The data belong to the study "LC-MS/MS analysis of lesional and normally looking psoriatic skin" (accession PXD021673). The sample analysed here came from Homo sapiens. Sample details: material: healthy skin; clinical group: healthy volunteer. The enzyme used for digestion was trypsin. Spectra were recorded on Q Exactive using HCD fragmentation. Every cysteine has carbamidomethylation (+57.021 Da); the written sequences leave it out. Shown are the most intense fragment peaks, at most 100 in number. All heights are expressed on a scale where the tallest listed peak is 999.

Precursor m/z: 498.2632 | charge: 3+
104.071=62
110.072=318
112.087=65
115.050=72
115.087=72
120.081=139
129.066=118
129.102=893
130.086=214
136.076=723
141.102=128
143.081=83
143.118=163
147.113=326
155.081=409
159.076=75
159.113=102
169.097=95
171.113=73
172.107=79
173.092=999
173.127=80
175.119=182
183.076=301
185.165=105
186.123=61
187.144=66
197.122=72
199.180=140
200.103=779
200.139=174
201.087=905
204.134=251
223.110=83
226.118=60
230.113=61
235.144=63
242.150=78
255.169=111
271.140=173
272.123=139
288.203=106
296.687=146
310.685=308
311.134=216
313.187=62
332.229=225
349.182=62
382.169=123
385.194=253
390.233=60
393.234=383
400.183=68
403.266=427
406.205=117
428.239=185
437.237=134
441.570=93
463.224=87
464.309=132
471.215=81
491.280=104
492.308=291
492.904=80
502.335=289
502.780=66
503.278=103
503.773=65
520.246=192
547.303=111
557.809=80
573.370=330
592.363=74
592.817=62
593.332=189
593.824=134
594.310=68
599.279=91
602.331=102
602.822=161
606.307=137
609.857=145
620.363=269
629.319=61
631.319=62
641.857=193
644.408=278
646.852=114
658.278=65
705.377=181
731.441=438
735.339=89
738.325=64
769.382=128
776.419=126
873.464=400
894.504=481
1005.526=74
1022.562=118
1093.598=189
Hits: {"AEAQAQYSAAVAKGK": "99%"}
PTMs: none
Formula: C64H105N19O22
Mass error: -0.3 ppm
Share of listed intensity explained: 56%
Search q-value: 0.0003
Source protein: Inter-alpha-trypsin inhibitor heavy chain H4 (ITIH4, Q14624)
Location: 99-113
Measured neutral mass: 1491.768 Da
Order not shown by the fragments: A1-E2
Peak assignments:
* 115.087 = int AA-CO
* 129.102 = y1-H2O
* 130.086 = y1-NH3
* 136.076 = imm. Y
* 143.081 = int AA
* 143.118 = int AV-CO
* 147.113 = y1
* 159.076 = int SA
* 171.113 = int AV
* 172.107 = int AQ-CO
* 173.092 = a2
* 183.076 = b2-H2O
* 186.123 = y2-H2O
* 200.103 = int AQ
* 200.139 = int AK
* 201.087 = b2
* 204.134 = y2
* 230.113 = int SAA
* 242.150 = int AAV
* 271.140 = int AQA
* 272.123 = b3
* 313.187 = int AAVA
* 332.229 = y3
* 382.169 = b4-H2O
* 400.183 = b4
* 403.266 = y4
* 471.215 = b5
* 502.335 = y5
* 502.780 = y10-H2O^2
* 547.303 = y11^2
* 573.370 = y6
* 599.279 = b6
* 602.331 = y12-H2O^2
* 602.822 = y12-NH3^2
* 644.408 = y7
* 646.852 = y13^2
* 731.441 = y8
* 894.504 = y9
* 1005.526 = y10-NH3
* 1022.562 = y10
* 1093.598 = y11